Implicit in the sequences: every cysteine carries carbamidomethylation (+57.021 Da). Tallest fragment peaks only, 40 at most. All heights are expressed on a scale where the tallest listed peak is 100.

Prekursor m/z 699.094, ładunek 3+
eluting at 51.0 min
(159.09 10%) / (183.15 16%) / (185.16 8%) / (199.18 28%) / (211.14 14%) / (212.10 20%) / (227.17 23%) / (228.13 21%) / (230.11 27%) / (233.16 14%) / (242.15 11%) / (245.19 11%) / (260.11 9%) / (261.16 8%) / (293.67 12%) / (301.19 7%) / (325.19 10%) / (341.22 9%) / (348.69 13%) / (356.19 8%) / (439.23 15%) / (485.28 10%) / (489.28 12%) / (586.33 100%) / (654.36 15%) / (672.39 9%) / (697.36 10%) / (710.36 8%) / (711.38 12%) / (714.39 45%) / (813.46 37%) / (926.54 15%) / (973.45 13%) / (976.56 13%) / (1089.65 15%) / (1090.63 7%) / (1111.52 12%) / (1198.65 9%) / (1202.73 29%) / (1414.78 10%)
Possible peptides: {"LLAGVTIAHGGVLPNINPILL": 0.60}
What each peak is:
199.18  a2
227.17  b2
245.19  y2
926.54  y19-NH3^2+
1089.65  b12
1202.73  b13

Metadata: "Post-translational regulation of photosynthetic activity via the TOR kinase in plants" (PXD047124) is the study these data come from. Sample source (organism): Nicotiana benthamiana. Recorded for this sample: material: leaf; treatment: AZD-8055 (TOR inhibitor); dose: 10 µM. Enzyme: trypsin. Data were collected with HCD fragmentation on Q Exactive.